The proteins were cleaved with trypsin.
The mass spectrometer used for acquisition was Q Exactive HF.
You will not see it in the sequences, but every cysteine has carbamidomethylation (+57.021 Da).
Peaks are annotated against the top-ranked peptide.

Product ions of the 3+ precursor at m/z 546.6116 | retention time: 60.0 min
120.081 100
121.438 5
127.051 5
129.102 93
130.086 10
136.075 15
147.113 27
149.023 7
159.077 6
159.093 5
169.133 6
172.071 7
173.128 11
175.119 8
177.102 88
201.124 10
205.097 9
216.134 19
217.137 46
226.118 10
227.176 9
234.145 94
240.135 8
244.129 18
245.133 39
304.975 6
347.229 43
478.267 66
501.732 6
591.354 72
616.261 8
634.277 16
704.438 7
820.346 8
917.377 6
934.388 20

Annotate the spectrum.
120.081 = imm. F | 129.102 = y_1-H2O | 130.086 = y_1-NH3 | 147.113 = y_1 | 172.071 = GN internal | 173.128 = IS-CO internal | 177.102 = a_2 | 201.124 = IS internal | 205.097 = b_2 | 216.134 = y_2-H2O | 217.137 = LM-CO internal | 227.176 = IL internal | 234.145 = y_2 | 244.129 = DK internal | 245.133 = LM internal | 347.229 = y_3 | 478.267 = y_4 | 591.354 = y_5 | 634.277 = b_6 | 704.438 = y_6 | 820.346 = b_8 | 934.388 = b_9

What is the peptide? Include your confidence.
GFDKDAEGNILMISK
Estimated confidence: high, 99%

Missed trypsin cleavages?
1, C-terminal to K4.

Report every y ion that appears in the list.
y1, y2, y3, y4, y5 and y6.

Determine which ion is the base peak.
That peak, m/z 120.081, is imm. F: the immonium ion of phenylalanine.

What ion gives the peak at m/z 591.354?
m/z 591.354 = y_5; the last 5 residues (LMISK), charge 1+.